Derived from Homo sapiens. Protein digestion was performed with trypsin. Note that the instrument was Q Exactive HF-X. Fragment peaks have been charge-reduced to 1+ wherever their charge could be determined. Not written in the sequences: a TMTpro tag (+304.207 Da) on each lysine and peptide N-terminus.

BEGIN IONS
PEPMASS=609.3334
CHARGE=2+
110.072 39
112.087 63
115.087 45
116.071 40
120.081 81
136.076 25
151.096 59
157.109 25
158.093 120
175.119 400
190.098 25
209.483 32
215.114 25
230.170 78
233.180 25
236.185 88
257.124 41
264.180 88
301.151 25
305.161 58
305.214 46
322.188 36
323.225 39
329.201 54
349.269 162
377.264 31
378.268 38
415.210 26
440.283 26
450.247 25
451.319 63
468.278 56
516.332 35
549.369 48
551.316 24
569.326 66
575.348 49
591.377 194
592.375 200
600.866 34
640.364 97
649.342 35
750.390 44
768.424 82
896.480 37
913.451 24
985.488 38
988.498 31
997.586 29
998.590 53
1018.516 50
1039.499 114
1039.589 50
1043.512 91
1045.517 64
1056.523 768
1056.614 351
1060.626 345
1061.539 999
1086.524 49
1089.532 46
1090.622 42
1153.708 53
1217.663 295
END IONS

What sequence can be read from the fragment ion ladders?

The precursor, m/z 609.3334 with charge state 2+, has neutral mass 1216.652 Da.

Here is the y series, read from the C-terminus and starting from water plus a proton (19.018):
y1 175.119: +156.101 = R
y2 322.188: +147.069 = F
y3 450.247: +128.059 = Q
y5 649.342: +199.095 = a mass that would fit A + Q
y6 750.390: +101.048 = T
Spacing between the final y ion and MH+: 467.27 = Y with the terminal +304.21

b ladder, starting at 1.007 for a proton, read from the N-terminus:
b1 468.278: +467.271 = Y with the terminal +304.21
b2 569.326: +101.048 = T
b3 640.364: +71.038 = A
b4 768.424: +128.060 = Q
b5 896.480: +128.056 = Q
How far from the last b ion to MH+ minus water? 303.17 = a mass that would fit F + R

Result: YTAQQFR, 1216.653 Da (calculated).

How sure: firm, 99%
Fragment matches: 175.119 is y1; 1217.663 is prec; 158.093 is y1-17; 640.364 is b3; 768.424 is b4; 120.081 is F immonium; 569.326 is b2; 112.087 is R-17 immonium; 305.161 is y2-17; 468.278 is b1; 305.214 is intact tag; 750.390 is y6; 896.480 is b5; 322.188 is y2; 649.342 is y5; 440.283 is a1; 450.247 is y3; 157.109 is y1-18; 136.076 is Y immonium; 551.316 is b2-18